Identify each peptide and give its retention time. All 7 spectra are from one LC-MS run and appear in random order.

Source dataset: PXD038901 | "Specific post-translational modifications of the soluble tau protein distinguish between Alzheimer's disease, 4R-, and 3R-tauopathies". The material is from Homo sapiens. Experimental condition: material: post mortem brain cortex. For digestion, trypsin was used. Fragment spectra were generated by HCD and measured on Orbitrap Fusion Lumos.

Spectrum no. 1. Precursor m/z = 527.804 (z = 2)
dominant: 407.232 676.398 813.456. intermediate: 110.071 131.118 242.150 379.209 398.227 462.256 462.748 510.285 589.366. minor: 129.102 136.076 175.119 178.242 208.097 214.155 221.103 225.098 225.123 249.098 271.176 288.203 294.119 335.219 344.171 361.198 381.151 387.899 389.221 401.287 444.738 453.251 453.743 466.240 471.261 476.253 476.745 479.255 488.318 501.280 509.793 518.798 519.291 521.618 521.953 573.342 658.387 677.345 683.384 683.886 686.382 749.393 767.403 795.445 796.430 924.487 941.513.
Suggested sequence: LQHSTSILR
Estimated confidence: 0.99
What each peak is: 110.071 (imm H), 175.119 (y1), 214.155 (a2), 225.098 (internal HS), 225.123 (b2-NH3), 242.150 (b2), 271.176 (y2-NH3), 288.203 (y2), 361.198 (b3-H2O), 379.209 (b3), 398.227 (y7-H2O^2+), 401.287 (y3), 407.232 (y7^2+), 462.256 (y8-H2O^2+), 462.748 (y8-NH3^2+), 466.240 (b4), 471.261 (y8^2+), 488.318 (y4), 518.798 (parent-H2O^2+), 519.291 (parent-NH3^2+), 589.366 (y5), 658.387 (y6-H2O), 676.398 (y6), 749.393 (b7-H2O), 767.403 (b7), 795.445 (y7-H2O), 796.430 (y7-NH3), 813.456 (y7), 924.487 (y8-NH3), 941.513 (y8)
RT: 18.4 min

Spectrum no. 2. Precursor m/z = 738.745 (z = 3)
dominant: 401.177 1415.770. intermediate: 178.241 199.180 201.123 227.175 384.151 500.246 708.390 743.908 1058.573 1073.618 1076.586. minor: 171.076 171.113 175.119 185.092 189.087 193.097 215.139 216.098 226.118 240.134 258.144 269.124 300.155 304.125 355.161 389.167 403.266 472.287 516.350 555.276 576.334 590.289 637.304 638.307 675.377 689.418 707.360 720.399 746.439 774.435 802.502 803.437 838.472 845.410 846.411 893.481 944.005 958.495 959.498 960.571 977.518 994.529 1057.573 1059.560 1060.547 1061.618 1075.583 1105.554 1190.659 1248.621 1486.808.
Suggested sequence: IITTGELAPQETTITEIKQK
Estimated confidence: 0.99
What each peak is: 199.180 (a2), 227.175 (b2), 258.144 (y2-NH3), 300.155 (internal GEL), 355.161 (internal PQE), 389.167 (internal TTGE), 403.266 (y3), 516.350 (y4), 708.390 (y12^2+), 743.908 (y13^2+), 746.439 (y6), 893.481 (y16^2+), 944.005 (y17^2+), 960.571 (y8), 994.529 (y18^2+), 1061.618 (y9), 1190.659 (y10), 1415.770 (y12), 1486.808 (y13)
RT: 33.7 min

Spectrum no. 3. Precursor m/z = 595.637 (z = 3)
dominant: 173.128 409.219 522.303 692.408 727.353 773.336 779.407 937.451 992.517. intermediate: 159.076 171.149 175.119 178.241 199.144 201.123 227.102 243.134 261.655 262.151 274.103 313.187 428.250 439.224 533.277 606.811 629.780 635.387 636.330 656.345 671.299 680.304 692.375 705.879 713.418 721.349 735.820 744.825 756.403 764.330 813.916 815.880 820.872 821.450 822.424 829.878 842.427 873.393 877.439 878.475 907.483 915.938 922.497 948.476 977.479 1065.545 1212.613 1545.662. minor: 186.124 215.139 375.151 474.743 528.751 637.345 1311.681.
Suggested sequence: TGDTVVFKDGQYWIR
Estimated confidence: 0.99
What each peak is: 159.076 (b2), 175.119 (y1), 274.103 (b3), 375.151 (b4), 533.277 (y8^2+), 606.811 (y9^2+), 637.345 (y4), 656.345 (y10^2+), 705.879 (y11^2+), 756.403 (y12^2+), 813.916 (y13^2+), 822.424 (y6), 842.427 (y14^2+), 937.451 (y7), 1065.545 (y8), 1212.613 (y9), 1311.681 (y10)
Likely interfering peptide: VVNVSSIMSVR, charge 2, m/z 595.83; its peaks: 199.144 (b2), 313.187 (b3), 692.375 (y6), 779.407 (y7), 878.475 (y8), 992.517 (y9)
RT: 36.9 min

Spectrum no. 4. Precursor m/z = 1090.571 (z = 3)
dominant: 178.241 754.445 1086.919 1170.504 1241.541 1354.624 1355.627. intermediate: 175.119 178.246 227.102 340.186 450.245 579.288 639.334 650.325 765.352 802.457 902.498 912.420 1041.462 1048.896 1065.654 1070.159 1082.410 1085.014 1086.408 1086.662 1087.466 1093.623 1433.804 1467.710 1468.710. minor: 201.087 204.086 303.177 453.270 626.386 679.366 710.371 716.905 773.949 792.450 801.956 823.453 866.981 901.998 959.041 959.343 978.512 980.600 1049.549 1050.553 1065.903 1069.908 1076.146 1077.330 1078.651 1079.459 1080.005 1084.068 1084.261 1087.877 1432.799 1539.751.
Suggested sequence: KLAEALQPELPLELGEAILAEEFDAEFQR
Estimated confidence: 0.99
What each peak is: 175.119 (y1), 201.087 (internal AE), 227.102 (internal PE), 303.177 (y2), 340.186 (internal PEL), 450.245 (y3), 453.270 (internal ELPL), 579.288 (y4), 626.386 (b6), 639.334 (internal PLELGE), 650.325 (y5), 679.366 (internal PELPLE), 716.905 (b13^2+), 754.445 (b7), 765.352 (y6), 801.956 (b15^2+), 802.457 (b15^2+ iso1), 901.998 (b17^2+), 912.420 (y7), 1041.462 (y8), 1093.623 (b10), 1170.504 (y9), 1241.541 (y10), 1354.624 (y11), 1355.627 (y11 iso1), 1432.799 (b13), 1467.710 (y12), 1468.710 (y12 iso1)
RT: 59.8 min

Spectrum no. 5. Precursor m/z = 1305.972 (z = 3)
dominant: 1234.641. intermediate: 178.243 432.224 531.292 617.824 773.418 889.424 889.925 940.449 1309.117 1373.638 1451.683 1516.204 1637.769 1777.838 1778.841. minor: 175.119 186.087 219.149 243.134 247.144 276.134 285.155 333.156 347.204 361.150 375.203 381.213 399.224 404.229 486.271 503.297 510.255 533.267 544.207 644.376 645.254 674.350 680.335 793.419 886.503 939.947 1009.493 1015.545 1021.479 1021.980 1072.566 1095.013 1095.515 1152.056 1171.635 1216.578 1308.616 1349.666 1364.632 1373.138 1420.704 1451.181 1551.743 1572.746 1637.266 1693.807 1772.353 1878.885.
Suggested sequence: VFQGVLELEGVEGQELFYTPEMADPKSELFGETAR
Estimated confidence: 0.99
What each peak is: 175.119 (y1), 186.087 (internal QG), 219.149 (a2), 243.134 (internal LE), 247.144 (b2), 276.134 (internal FQ), 285.155 (internal QGV), 333.156 (internal FQG), 347.204 (y3), 375.203 (b3), 399.224 (internal GVLE), 404.229 (a4), 432.224 (b4), 503.297 (a5), 531.292 (b5), 533.267 (y5), 544.207 (internal PEMAD), 617.824 (y11^2+), 644.376 (b6), 680.335 (y6), 773.418 (b7), 793.419 (y7), 886.503 (b8), 889.424 (y16^2+), 889.925 (y16^2+ iso1), 939.947 (y17^2+), 940.449 (y17^2+ iso1), 1009.493 (y9), 1015.545 (b9), 1021.479 (y18^2+), 1021.980 (y18^2+ iso1), 1072.566 (b10), 1095.013 (y19^2+), 1095.515 (y19^2+ iso1), 1171.635 (b11), 1234.641 (y11), 1308.616 (y23^2+), 1309.117 (y23^2+ iso1), 1349.666 (y12), 1364.632 (y24-NH3^2+), 1373.138 (y24^2+), 1373.638 (y24^2+ iso1), 1420.704 (y13), 1451.181 (y26^2+), 1551.743 (y14), 1777.838 (y16), 1778.841 (y16 iso1), 1878.885 (y17)
RT: 54.0 min

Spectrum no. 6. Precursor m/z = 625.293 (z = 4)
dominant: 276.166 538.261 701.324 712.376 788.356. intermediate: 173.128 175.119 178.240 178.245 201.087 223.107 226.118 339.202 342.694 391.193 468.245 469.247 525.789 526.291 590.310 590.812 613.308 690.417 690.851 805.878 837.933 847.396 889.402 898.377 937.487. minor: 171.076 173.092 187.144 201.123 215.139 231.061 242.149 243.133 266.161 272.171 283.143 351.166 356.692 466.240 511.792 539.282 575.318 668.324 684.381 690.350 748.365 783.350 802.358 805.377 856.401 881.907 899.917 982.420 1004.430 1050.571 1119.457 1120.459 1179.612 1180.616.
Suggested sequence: HKAEFVPQLEAEDDTSYFDTR
Estimated confidence: 0.99
What each peak is: 173.092 (internal AE-CO), 175.119 (y1), 201.087 (internal AE), 215.139 (internal LE-CO), 226.118 (internal PQ), 231.061 (internal DD), 242.149 (internal QL), 243.133 (internal LE), 266.161 (b2), 276.166 (y2), 339.202 (internal PQL), 351.166 (y5^2+), 356.692 (b6^2+), 391.193 (y3), 466.240 (b4), 468.245 (internal PQLE), 469.247 (b8^2+), 525.789 (b9^2+), 526.291 (b9^2+ iso1), 538.261 (y4), 539.282 (internal PQLEA), 590.310 (b10^2+), 590.812 (b10^2+ iso1), 613.308 (b5), 668.324 (internal PQLEAE), 684.381 (a6), 690.350 (b12^2+), 690.851 (b12^2+ iso1), 701.324 (y5), 712.376 (b6), 788.356 (y6), 805.377 (b14^2+), 889.402 (y7), 937.487 (b8), 1004.430 (y8), 1050.571 (b9), 1119.457 (y9), 1120.459 (y9 iso1), 1179.612 (b10), 1180.616 (b10 iso1)
RT: 36.6 min

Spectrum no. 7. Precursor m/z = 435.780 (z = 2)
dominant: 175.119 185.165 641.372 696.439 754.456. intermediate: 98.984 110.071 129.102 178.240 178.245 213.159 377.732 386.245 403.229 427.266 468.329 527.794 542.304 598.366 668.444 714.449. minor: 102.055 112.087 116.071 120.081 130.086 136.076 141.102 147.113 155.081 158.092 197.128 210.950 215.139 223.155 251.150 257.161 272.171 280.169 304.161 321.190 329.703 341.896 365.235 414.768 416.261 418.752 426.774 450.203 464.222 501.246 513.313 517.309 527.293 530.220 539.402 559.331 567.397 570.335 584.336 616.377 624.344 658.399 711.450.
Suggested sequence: VLVRVER
Estimated confidence: 0.99
What each peak is: 102.055 (imm E), 112.087 (imm R-NH3), 158.092 (y1-NH3), 175.119 (y1), 185.165 (a2), 213.159 (b2), 280.169 (y4^2+), 304.161 (y2), 321.190 (y5-NH3^2+), 329.703 (y5^2+), 377.732 (y6-NH3^2+), 386.245 (y6^2+), 403.229 (y3), 426.774 (parent-H2O^2+), 427.266 (parent-NH3^2+), 468.329 (b4), 539.402 (a5), 542.304 (y4-NH3), 559.331 (y4), 567.397 (b5), 641.372 (y5-NH3), 658.399 (y5), 668.444 (a6), 696.439 (b6), 754.456 (y6-NH3)
RT: 18.1 min